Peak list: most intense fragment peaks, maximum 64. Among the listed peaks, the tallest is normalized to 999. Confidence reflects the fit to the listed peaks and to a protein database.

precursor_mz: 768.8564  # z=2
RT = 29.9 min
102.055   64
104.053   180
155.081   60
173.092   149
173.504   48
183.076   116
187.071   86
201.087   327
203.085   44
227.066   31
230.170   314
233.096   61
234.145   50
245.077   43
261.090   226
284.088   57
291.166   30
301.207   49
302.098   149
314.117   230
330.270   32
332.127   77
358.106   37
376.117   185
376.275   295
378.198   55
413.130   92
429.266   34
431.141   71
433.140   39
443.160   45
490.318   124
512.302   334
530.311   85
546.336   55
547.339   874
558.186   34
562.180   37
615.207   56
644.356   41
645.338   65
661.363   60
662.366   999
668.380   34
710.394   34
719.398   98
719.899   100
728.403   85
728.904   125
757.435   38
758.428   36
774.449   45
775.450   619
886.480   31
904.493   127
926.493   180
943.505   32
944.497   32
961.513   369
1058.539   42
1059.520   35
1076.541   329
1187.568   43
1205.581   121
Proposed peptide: EAMEDGEIDGNK[TMT6plex]
Probability: 0.99
Modified residues: a TMT 6/10/11-plex tag on K12 | Theoretical neutral mass: 1535.6976 Da | Error: +0.4 ppm | Backbone bonds with an ion: 10 of 11 | Source protein: Nucleolin (NCL, P19338) | Protein positions: 628-639 | Order not fixed by the main ion series: E1-A2
Peak assignments: a1 at 102.055, imm(M) at 104.053, a2 at 173.092, b2-H2O at 183.076, internal-GE at 187.071, b2 at 201.087, internal-AM at 203.085, internal-ED-H2O at 227.066, tag ion at 230.170, internal-ME-CO at 233.096, internal-ED at 245.077, internal-ME at 261.090, internal-EDG-H2O at 284.088, internal-EDG at 302.098, b3-H2O at 314.117, b3 at 332.127, internal-MED-H2O at 358.106, internal-MED at 376.117, y1 at 376.275, internal-EDGE at 431.141, internal-MEDG at 433.140, b4-H2O at 443.160, y2 at 490.318, y3-NH3 at 530.311, y3 at 547.339, b5-H2O at 558.186, b6-H2O at 615.207, y4-H2O at 644.356, y4-NH3 at 645.338, y4 at 662.366, y5-H2O at 757.435, y5-NH3 at 758.428, y5 at 775.450, y6-H2O at 886.480, y6 at 904.493, y7-H2O at 943.505, y7 at 961.513, y8-H2O at 1058.539, y8-NH3 at 1059.520, y8 at 1076.541, y9-H2O at 1187.568, y9 at 1205.581

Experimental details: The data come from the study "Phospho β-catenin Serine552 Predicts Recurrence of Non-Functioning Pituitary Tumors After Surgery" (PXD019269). Origin (species): Homo sapiens. The proteins underwent trypsin digestion. The fragmentation method was HCD, and the measurements were made on LTQ Orbitrap.